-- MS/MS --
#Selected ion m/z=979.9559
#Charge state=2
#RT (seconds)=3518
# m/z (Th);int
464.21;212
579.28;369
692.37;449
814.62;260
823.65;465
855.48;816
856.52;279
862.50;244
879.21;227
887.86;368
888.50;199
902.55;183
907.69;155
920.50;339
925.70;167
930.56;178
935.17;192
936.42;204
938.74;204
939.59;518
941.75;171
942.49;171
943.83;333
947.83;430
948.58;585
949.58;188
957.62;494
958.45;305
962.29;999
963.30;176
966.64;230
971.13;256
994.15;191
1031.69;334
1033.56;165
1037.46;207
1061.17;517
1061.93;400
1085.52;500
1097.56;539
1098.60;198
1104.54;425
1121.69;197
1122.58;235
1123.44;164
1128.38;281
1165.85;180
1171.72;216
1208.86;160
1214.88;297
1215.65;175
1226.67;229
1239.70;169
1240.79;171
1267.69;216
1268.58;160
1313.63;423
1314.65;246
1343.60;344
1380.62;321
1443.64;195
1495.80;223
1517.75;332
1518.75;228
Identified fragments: 464.21 y4, 579.28 y5 +D, 692.37 y6 +L, 855.48 y7 +Y, 1097.56 y9 +IE, 1226.67 y10 +E, 1313.63 y11 +S, 1517.75 y13 +GM[Oxidation], 823.65 y14++ +Q, 887.86 y15++ +E, 862.50 b8, 1104.54 b10 +IE, 1267.69 b11 +Y, 1380.62 b12 +L, 1495.80 b13 +D, 1443.64 y12-NH3, 971.13 prec-H2O++, 856.52 y7 isotope, 1098.60 y9 isotope, 1268.58 b11 isotope, 1314.65 y11 isotope, 1518.75 y13 isotope
Candidates, best first:
  AIEQGM[Oxidation]SEIEYLDGM[Oxidation]IK: 0.99
Formula: C83H135N19O31S2
Calculated mass: 1957.9013 Da
Mass error: -2.1 ppm
Share of listed intensity explained: 38%
Protein's organism: Clostridioides difficile
Neutral mass: 1957.897 Da
Residues the ladder does not order: A1-I2, G5-M6, I9-E10, G14-K17

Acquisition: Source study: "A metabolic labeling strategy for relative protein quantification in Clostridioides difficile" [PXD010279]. The sample under study is from Clostridioides difficile 630. Cytosolic protein from sonicated cells, 14N sample mixed 1:1 with 15N heavy standard, SDS-PAGE with 10 gel slices, in-gel trypsin digestion, iRT peptides; nanoLC C18 80 min gradient, LTQ Orbitrap Velos Pro, top-20 DDA. For digestion, trypsin was used. The spectra come from LTQ Orbitrap Velos, and fragmentation was by CID. Low-resolution MS/MS; allow 0.5 m/z on fragment masses.